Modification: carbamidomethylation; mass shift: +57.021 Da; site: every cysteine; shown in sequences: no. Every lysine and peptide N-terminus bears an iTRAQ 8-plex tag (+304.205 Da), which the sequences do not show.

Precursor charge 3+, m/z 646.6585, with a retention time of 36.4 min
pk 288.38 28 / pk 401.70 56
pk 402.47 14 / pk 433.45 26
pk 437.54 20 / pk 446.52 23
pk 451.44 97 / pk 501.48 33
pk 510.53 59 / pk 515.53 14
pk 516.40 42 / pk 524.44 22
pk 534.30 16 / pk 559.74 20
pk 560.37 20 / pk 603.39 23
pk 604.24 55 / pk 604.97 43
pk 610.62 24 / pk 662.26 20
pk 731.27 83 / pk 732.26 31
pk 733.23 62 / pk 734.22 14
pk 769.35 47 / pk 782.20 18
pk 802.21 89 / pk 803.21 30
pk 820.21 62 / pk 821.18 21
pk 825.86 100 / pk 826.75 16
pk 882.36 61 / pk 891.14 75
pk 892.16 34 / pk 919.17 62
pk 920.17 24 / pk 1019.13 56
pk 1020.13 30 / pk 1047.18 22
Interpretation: QNDASVQCSQDILR
Probability: 99%
Theoretical neutral mass: 1936.9579 Da
Mass error: -2.2 ppm
Explained intensity: 66%
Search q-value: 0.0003
Order not fixed by the main ion series: Q1-D3, S9-Q10
Peaks accounted for:
y4: 516.40
y6 +SQ: 731.27
y7 +C: 891.14
y7(2+): 446.52
y8 +Q: 1019.13
y8(2+): 510.53
y9(2+) +V: 559.74
y10(2+) +S: 603.39
b3 +QND: 662.26
b4 +A: 733.23
b5 +S: 820.21
b6 +V: 919.17
b7 +Q: 1047.18
b7(2+): 524.44
b8(2+) +C: 604.24
b11(2+) +SQD: 769.35
b12(2+) +I: 825.86
b13(2+) +L: 882.36
y6 M+1: 732.26
b4 M+1: 734.22
b5 M+1: 821.18
y7 M+1: 892.16
b6 M+1: 920.17
y8 M+1: 1020.13

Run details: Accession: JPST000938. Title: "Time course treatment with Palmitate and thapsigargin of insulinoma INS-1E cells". Sampled organism(s): Rattus rattus. The sample: material: INS-1E insulinoma cells; strain: INS-1E. The enzyme used for digestion was trypsin. Instrument and fragmentation method: LTQ Orbitrap Velos, CID. Fragment m/z values are accurate only to about 0.5.